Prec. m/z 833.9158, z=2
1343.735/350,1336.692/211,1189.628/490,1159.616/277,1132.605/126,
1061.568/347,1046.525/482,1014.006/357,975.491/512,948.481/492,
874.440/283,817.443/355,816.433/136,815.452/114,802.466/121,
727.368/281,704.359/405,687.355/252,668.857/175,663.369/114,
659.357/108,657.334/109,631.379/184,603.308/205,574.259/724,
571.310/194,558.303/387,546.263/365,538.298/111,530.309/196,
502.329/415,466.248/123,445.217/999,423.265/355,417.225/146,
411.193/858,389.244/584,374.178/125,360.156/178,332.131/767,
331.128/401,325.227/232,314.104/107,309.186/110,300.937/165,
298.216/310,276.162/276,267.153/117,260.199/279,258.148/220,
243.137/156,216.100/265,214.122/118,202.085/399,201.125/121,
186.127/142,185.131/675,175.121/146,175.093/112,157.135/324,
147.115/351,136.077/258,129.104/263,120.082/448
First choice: SNEFGALMITHYQR
Reliability: 99%
Precursor mass error: +14.2 ppm
Order not shown by the fragments: S1-N2, Y12-Q13
Fragment matches: y1 +R = 175.12 | y3 +YQ = 466.25 | y4 +H = 603.31 | y5 +T = 704.36 | y6 +I = 817.44 | y7 +M = 948.48 | y8 +L = 1061.57 | y9 +A = 1132.61 | y10 +G = 1189.63 | y11 +F = 1336.69 | y11²⁺ = 668.86 | b2 +SN = 202.09 | b3 +E = 331.13 | b3-NH3 = 314.10 | immonium F = 120.08 | immonium Y = 136.08

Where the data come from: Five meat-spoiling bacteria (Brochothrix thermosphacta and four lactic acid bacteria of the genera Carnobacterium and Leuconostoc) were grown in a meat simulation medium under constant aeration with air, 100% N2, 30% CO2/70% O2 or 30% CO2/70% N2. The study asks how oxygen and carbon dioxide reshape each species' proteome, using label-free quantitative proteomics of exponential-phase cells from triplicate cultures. Experimental condition: material: bacterial cells; medium: meat simulation medium; time: exponential growth phase. Peptides were produced with trypsin as the protease. How were the spectra acquired? On Q Exactive HF-X, using HCD.